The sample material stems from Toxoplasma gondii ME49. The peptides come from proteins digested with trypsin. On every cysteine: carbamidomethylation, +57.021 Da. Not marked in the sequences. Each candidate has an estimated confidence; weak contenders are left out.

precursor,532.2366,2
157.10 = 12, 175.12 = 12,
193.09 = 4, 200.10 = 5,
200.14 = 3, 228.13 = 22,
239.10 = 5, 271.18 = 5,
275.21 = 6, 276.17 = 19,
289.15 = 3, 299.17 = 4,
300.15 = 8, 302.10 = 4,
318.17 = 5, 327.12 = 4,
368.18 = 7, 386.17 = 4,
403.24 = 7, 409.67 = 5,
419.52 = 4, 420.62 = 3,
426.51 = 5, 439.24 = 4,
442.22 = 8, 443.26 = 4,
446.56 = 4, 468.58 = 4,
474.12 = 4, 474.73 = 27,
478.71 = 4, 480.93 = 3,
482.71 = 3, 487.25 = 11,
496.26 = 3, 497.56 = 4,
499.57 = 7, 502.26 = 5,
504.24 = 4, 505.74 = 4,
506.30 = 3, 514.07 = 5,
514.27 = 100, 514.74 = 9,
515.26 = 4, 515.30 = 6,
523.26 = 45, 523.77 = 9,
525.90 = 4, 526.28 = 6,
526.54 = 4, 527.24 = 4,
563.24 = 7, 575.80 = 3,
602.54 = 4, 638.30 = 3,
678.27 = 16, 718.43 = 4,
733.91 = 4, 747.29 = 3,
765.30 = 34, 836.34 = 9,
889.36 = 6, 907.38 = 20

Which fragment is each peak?
y1 = 175.12 | y2 = 276.17 | y5 = 563.24 | y6 = 678.27 | y7 = 765.30 | y8 = 836.34 | y9 = 907.38 | b2 = 157.10 | b3 = 228.13 | b4 = 299.17 | y7-H2O = 747.29 | y8-H2O++ = 409.67 | a3 = 200.14 | a4 = 271.18

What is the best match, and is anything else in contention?
GVAASDGDDTR, probability 99%

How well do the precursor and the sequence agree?
The error is +0.8 ppm relative to the theoretical m/z of 532.2362.

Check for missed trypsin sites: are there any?
Zero missed sites.